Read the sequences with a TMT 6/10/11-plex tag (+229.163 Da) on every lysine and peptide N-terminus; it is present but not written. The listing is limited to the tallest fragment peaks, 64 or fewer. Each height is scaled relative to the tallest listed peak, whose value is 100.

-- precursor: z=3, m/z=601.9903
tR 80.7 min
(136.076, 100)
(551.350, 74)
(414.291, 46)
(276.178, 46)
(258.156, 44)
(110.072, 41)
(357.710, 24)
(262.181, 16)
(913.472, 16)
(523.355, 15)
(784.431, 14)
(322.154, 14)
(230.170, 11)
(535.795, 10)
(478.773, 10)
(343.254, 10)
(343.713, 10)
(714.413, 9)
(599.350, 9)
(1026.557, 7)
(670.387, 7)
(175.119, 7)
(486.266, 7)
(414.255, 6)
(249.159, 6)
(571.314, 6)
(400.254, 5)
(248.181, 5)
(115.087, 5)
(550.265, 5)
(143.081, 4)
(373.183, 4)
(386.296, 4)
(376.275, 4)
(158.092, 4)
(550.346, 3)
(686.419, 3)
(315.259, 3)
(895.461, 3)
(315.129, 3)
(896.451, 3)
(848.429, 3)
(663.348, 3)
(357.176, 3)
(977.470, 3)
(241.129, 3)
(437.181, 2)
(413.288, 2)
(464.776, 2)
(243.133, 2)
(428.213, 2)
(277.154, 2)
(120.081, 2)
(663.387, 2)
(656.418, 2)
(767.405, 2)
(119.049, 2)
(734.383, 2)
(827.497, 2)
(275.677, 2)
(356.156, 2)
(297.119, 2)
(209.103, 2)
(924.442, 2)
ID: LAHYLENALLDM[+15.9949]R, 99%
Modifications: oxidation on M12
Molecular formula: C77[13C]4H131N20[15N]O23S
Error: -3.4 ppm
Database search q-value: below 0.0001
Taxon: Equus caballus
Observed mass: 1802.949 Da
Order taken from the database: none
Peak assignments:
| m/z | ion |
|---|---|
| 175.119 | y1 |
| 322.154 | y2 |
| 437.181 | y3 |
| 550.265 | y4 |
| 663.348 | y5 |
| 734.383 | y6 |
| 848.429 | y7 |
| 977.470 | y8 |
| 343.254 | b1 |
| 414.291 | b2 |
| 551.350 | b3 |
| 276.178 | b3^2+ |
| 714.413 | b4 |
| 357.710 | b4^2+ |
| 827.497 | b5 |
| 414.255 | b5^2+ |
| 478.773 | b6^2+ |
| 535.795 | b7^2+ |
| 571.314 | b8^2+ |
| 158.092 | y1-17 |
| 258.156 | y2-64 |
| 373.183 | y3-64 |
| 486.266 | y4-64 |
| 599.350 | y5-64 |
| 670.387 | y6-64 |
| 784.431 | y7-64 |
| 913.472 | y8-64 |
| 1026.557 | y9-64 |
| 315.259 | a1 |
| 386.296 | a2 |
| 523.355 | a3 |
| 686.419 | a4 |
| 209.103 | internal AH |
| 243.133 | internal LE |
| 249.159 | internal YL-28 |
| 277.154 | internal YL |
| 297.119 | internal ENA-18 |
| 315.129 | internal ENA |
| 357.176 | internal LEN |
| 428.213 | internal LENA |
| 110.072 | immonium H |
| 136.076 | immonium Y |
| 230.170 | cleaved tag |

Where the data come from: Taxon: Equus caballus. Sample conditions: strain: Warmblood; material: gluteus medius muscle; mixed groups: myofibrillar myopathy and control horses in one TMT10 set; extract: RIPA buffer protein extract, tryptic peptides. Digest: trypsin. These spectra were measured on Q Exactive HF.